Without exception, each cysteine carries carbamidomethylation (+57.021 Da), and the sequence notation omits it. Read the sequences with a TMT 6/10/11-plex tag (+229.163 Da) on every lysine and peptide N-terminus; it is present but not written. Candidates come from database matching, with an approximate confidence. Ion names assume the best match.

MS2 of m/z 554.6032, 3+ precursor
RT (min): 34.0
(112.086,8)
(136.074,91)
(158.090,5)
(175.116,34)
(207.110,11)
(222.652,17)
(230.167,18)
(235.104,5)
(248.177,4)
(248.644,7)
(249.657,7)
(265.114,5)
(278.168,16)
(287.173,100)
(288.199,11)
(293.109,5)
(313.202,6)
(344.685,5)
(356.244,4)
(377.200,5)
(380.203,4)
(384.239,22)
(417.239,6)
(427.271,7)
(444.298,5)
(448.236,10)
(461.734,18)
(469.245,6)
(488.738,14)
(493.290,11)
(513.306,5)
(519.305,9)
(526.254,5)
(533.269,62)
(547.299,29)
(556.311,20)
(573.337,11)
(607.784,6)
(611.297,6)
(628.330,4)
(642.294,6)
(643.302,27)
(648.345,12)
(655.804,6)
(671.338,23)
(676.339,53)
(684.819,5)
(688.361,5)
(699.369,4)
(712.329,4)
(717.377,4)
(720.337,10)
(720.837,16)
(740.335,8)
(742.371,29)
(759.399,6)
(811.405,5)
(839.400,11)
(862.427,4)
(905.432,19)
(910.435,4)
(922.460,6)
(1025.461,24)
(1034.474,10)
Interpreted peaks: 175.12 y1 +R, 288.20 y2 +L, 444.30 y3 +R, 222.65 y3^2, 573.34 y4 +E, 287.17 y4^2, 688.36 y5 +D, 344.69 y5^2, 759.40 y6 +A, 380.20 y6^2, 922.46 y7 +Y, 461.73 y7^2, 526.25 y8^2 +E, 607.78 y9^2 +Y, 643.30 y10^2 +A, 377.20 b1 +M[+15.9949], 448.24 b2 +A, 611.30 b3 +Y, 740.34 b4 +E, 158.09 y1-NH3, 427.27 y3-NH3, 556.31 y4-NH3, 278.17 y4-H2O^2, 671.34 y5-NH3, 742.37 y6-NH3, 905.43 y7-NH3, 1034.47 y8-NH3, 384.24 b2-CH4SO, 547.30 b3-CH4SO, 676.34 b4-CH4SO, 839.40 b5-CH4SO, 910.44 b6-CH4SO, 1025.46 b7-CH4SO, 533.27 parent-CH4SO^3, 207.11 internal-AY-CO, 235.10 internal-AY, 265.11 internal-YE-CO, 293.11 internal-YE, 112.09 imm(R-NH3), 136.07 imm(Y), 230.17 whole tag
Ranked matches:
- M[+15.9949]AYEYADERLR	firm
PTMs: oxidation on M1 | Theoretical neutral mass: 1660.8082 Da | Mass error: -12.3 ppm | Cleavages seen: 10 of 10 | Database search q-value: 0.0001 | Taxon: Mus musculus | Precursor neutral mass: 1660.788 Da | Order not shown by the fragments: none

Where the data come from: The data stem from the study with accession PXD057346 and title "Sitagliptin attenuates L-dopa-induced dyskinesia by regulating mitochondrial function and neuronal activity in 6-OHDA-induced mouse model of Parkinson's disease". Source species: Mus musculus. Sample details: run type: fraction series; material: striatum; mixed conditions: vehicle + L-dopa and sitagliptin + L-dopa; fraction: fraction 01. The peptides come from proteins digested with trypsin. Measured on Orbitrap Exploris 240 (HCD).